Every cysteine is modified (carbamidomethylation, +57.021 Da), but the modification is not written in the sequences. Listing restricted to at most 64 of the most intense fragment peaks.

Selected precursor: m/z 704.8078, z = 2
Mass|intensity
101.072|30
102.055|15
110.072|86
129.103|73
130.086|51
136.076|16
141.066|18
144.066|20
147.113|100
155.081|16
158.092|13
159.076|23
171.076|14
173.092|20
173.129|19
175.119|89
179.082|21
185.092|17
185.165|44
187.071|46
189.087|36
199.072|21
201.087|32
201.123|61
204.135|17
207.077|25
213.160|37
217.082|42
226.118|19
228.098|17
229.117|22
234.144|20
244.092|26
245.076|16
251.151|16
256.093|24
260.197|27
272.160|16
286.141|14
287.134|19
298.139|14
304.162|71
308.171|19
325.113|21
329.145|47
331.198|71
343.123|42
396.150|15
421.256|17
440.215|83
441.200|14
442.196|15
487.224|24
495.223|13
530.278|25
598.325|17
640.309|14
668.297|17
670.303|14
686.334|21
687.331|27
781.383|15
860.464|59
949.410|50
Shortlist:
1) DTGSVSEDENDIK [0.90]
Explained intensity: 25% | Measured neutral mass: 1407.601 Da
Identified fragments: {"y1": 147.113, "y2": 260.197, "y8": 949.410, "b2": 217.082, "y1-H2O": 129.103, "y1-NH3": 130.086, "b2-H2O": 199.072, "b3-H2O": 256.093, "b4-H2O": 343.123, "b5-H2O": 442.196, "a2": 189.087, "immonium E": 102.055}

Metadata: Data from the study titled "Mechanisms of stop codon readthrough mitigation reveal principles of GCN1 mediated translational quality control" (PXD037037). The study covers Caenorhabditis elegans and Homo sapiens. Proteolysis was carried out with trypsin. Precursors were fragmented using HCD; instrument: Q Exactive HF.